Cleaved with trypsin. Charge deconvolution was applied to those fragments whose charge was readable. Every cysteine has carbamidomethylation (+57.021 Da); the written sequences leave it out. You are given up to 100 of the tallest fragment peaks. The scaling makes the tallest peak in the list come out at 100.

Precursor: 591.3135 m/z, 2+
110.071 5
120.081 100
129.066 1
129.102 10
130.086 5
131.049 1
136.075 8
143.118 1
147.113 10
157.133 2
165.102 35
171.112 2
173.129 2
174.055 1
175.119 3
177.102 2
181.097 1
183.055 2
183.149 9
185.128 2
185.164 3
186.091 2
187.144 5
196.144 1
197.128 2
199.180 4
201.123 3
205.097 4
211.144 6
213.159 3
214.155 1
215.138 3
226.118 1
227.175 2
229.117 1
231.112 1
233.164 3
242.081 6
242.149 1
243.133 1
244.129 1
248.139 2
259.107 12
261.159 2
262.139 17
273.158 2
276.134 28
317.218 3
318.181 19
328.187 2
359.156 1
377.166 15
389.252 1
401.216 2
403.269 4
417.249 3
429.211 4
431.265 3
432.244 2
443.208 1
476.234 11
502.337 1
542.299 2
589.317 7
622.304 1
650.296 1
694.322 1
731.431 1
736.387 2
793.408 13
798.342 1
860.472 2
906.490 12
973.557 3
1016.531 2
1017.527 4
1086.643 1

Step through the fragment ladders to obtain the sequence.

For the precursor at m/z 591.3135 in charge state 2+, the neutral mass is 1180.612 Da.

Reading from the C-terminal end, the y series starts at water plus a proton (19.018):
y1 147.113: +128.095 = K
y2 262.139: +115.026 = D
y3 377.166: +115.027 = D
y4 476.234: +99.068 = V
y5 589.317: +113.083 = L/I
y6 736.387: +147.070 = F
y7 793.408: +57.021 = G
y8 906.490: +113.082 = L/I
From the end of the y ladder to the whole peptide (MH+): 275.13 = a gap consistent with F + Q, or K + M(+15.99)

The steps fix [gap 275.13]LGFLVDDK, where a mass stands for residues that they leave open. L = Leu or Ile.

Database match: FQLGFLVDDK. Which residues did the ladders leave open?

The gap of 275.13 is FQ, calculated 275.127.
The whole peptide comes to 1180.613 Da, against 1180.612 measured.

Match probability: 0.99
What each peak is: 120.081 [immonium F], 129.102 [y1-H2O], 130.086 [y1-NH3], 143.118 [internal LG-CO], 147.113 [y1], 171.112 [internal LG], 177.102 [internal GF-CO], 185.164 [internal LV-CO], 205.097 [internal GF], 213.159 [internal LV], 214.155 [internal QL-CO], 233.164 [internal FL-CO], 242.149 [internal QL], 244.129 [y2-H2O], 248.139 [a2], 259.107 [b2-NH3], 261.159 [internal FL], 262.139 [y2], 276.134 [b2], 318.181 [internal LGF], 328.187 [internal LVD], 359.156 [y3-H2O], 377.166 [y3], 417.249 [internal GFLV], 429.211 [b4-NH3], 431.265 [internal LGFL], 476.234 [y4], 589.317 [y5], 736.387 [y6], 793.408 [y7], 906.490 [y8], 1016.531 [y9-H2O], 1017.527 [y9-NH3]